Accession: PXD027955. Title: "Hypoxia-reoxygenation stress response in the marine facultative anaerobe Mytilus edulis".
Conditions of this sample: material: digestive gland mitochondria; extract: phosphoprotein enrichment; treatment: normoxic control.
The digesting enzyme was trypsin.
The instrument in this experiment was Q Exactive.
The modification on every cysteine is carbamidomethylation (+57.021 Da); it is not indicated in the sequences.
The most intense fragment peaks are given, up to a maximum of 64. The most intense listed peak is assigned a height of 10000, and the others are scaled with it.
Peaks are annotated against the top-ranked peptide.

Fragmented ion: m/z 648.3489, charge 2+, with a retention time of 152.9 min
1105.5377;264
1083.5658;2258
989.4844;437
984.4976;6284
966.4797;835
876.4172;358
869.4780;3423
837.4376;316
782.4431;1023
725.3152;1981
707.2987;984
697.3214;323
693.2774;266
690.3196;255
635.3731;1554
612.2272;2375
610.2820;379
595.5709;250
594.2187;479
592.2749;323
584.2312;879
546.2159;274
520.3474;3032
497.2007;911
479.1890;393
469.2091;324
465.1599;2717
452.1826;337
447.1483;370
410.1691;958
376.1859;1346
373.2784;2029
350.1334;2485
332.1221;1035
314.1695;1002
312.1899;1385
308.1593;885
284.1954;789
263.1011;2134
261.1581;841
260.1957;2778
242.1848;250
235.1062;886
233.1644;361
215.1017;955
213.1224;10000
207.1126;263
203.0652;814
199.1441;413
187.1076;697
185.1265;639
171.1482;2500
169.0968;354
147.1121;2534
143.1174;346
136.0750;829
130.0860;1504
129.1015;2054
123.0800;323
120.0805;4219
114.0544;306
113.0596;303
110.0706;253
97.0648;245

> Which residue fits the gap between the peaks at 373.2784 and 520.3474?
The difference is 147.0690, which corresponds to phenylalanine (F), residue mass 147.0684.

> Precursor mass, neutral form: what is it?
M = (m/z − 1.00728) × 2 = 1294.683 Da.

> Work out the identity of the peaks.
114.0544 [b1], 120.0805 [F immonium], 129.1015 [y1-H2O], 130.0860 [y1-NH3], 147.1121 [y1], 171.1482 [int VV-CO], 185.1265 [a2], 187.1076 [int VD-CO], 199.1441 [int VV], 203.0652 [int DS], 207.1126 [int SF-CO], 213.1224 [b2], 215.1017 [int VD], 233.1644 [int FL-CO], 235.1062 [int SF], 242.1848 [y2-H2O], 260.1957 [y2], 261.1581 [int FL], 263.1011 [int FD], 284.1954 [a3], 312.1899 [b3], 314.1695 [int VVD], 332.1221 [int DSF-H2O], 350.1334 [int DSF], 373.2784 [y3], 376.1859 [int DFL], 410.1691 [int FDF], 465.1599 [int DSFD], 497.2007 [int SFDF], 520.3474 [y4], 635.3731 [y5], 782.4431 [y6], 869.4780 [y7], 966.4797 [y8-H2O], 984.4976 [y8], 1083.5658 [y9]

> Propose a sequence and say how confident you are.
[Acetyl]-AVVDSFDFLLK
Chance of being right: 99%
Other candidates: -

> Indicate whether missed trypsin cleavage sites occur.
No.